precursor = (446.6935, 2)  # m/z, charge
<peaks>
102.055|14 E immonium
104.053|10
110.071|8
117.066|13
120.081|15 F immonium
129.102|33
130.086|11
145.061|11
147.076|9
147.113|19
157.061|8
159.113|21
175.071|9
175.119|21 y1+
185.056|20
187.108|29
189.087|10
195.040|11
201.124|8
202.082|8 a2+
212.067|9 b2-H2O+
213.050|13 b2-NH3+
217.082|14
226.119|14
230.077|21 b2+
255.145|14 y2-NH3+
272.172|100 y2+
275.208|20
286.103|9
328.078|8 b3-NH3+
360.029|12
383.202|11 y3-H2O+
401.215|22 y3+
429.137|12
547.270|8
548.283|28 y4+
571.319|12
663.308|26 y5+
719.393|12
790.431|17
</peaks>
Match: DNDFEPR - 0.99
Modifications: none
Chemical formula: C37H53N11O15
Monoisotopic mass: 891.3723 Da
Precursor mass error: +0.2 ppm
Share of listed intensity explained: 46%
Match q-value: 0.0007
Source protein: Neuroendocrine convertase 1 (PCSK1, P29120)
Protein positions: 471-477
Precursor neutral mass: 891.372 Da

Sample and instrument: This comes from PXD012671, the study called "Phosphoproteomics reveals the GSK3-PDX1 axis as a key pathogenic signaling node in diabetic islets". Species listed for the study: Homo sapiens and Mus musculus. Experimental condition: material: pancreatic islets. Proteins were cut into peptides with trypsin. Acquisition: HCD on Q Exactive.